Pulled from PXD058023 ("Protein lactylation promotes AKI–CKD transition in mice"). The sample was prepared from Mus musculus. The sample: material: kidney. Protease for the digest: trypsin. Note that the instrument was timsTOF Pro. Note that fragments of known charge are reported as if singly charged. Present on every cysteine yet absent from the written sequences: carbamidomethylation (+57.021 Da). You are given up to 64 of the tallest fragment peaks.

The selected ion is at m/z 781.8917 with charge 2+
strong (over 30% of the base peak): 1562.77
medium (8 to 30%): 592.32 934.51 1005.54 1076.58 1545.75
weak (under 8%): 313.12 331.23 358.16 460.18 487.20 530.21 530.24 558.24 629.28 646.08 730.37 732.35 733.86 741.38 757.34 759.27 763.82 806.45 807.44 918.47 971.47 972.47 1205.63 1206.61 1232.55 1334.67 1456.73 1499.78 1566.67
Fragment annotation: 331.23: y3+ | 358.16: b3+ | 487.20: b4+ | 558.24: b5+ | 592.32: y5+ | 629.28: b6+ | 732.35: y12++ | 757.34: b7+ | 806.45: y6+ | 934.51: y7+ | 971.47: b8+ | 1005.54: y8+ | 1076.58: y9+ | 1205.63: y10+ | 1232.55: b10+ | 1334.67: y11+ | 1562.77: precursor+
Matches:
1. VEEEAAQK(hib)NM(ox)ALK (confidence 0.90)
Modified residues: hydroxyisobutyrylation on K8 and oxidation on M10; Mass error: +2.0 ppm; Share of listed intensity explained: 81%; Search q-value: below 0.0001; Source protein: Myosin-9 (Myh9, Q8VDD5); Taxon: Mus musculus; Neutral mass: 1561.769 Da